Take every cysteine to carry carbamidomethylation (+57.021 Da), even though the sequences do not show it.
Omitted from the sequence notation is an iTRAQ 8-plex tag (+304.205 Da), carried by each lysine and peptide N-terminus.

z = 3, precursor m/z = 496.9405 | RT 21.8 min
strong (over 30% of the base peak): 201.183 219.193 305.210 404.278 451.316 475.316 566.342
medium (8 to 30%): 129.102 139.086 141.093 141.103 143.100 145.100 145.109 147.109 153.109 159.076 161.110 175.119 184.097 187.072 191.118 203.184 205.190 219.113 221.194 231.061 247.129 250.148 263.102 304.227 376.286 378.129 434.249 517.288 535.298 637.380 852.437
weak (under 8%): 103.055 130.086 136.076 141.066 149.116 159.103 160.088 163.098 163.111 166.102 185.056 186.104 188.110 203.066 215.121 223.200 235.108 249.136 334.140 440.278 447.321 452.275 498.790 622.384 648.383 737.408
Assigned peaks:
  451.316 y1
  566.342 y2
  637.380 y3
  404.278 b1
  475.316 b2
  622.384 b3
  737.408 b4
  852.437 b5
  376.286 a1
  447.321 a2
  334.140 internal AFD
  378.129 internal FDD
  305.210 tag ion
Top hit: VAFDDADK
Confidence: firm
Alternative assignments: n/a
Modifications: only the fixed ones
Chemical formula: C52[13C]14H105N15[15N]2O21
Calculated monoisotopic mass: 1487.8081 Da
Precursor error: -5.7 ppm
Intensity explained: 37%
Protein match: RNA-binding protein like (MAE_57600, B0JI20)
Protein positions: 79-86
Observed mass: 1487.800 Da
Order not fixed by the main ion series: none

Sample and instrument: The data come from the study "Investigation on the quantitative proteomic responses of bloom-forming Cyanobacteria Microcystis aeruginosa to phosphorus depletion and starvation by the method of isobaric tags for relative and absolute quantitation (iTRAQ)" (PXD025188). Organism of origin: Microcystis aeruginosa. The sample: strain: FACHB-905; material: cells; medium: BG-11 with varied phosphorus; time: 7 days; mixed conditions: phosphorus 5.4 mg/L (2 replicates), 0.054 mg/L (3 replicates), 0 mg/L (3 replicates); fraction: SCX fraction 8. Proteolytic enzyme: trypsin. MS instrument: Q Exactive HF | fragmentation: HCD.